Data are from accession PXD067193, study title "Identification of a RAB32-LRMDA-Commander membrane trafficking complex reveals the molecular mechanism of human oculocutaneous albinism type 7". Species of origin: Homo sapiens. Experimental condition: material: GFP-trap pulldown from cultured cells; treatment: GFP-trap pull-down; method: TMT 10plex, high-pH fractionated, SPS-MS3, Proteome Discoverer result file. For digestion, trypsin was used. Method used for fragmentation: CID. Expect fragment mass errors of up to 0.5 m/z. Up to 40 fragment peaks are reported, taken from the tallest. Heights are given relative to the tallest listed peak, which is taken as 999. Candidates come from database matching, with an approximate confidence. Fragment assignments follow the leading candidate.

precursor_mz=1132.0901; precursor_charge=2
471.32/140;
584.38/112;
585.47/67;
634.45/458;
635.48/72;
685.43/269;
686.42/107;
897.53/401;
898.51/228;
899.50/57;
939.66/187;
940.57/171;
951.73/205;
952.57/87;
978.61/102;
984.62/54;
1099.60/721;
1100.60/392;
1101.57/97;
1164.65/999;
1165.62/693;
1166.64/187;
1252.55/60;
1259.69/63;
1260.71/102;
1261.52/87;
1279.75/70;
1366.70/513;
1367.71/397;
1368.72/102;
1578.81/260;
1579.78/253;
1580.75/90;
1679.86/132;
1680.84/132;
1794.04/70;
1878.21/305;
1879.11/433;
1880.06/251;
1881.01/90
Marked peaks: 978.61 is y8, 1164.65 is y10, 1279.75 is y11, 1366.70 is y12, 1578.81 is y14, 1679.86 is y15, 471.32 is b2, 584.38 is b3, 685.43 is b4, 897.53 is b6, 984.62 is b7, 1099.60 is b8, 898.51 is b6 iso1, 1100.60 is b8 iso1, 1165.62 is y10 iso1, 1367.71 is y12 iso1, 1579.78 is y14 iso1, 1680.84 is y15 iso1
Putative peptide: [TMT6plex]-LQITPDSN[Deamidated]GEQFSSLIQR
How sure: 0.90
Mods: a TMT 6/10/11-plex tag on the N-terminus and deamidation on N8; Elemental formula: C95[13C]4H160N25[15N]O34; Theoretical neutral mass: 2262.1695 Da; Precursor error: -1.7 ppm; Matched intensity: 64%; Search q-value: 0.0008; Species: Homo sapiens; Residues whose order the peaks leave open: L1-Q2, P5-D6, G9-E10, Q11-R18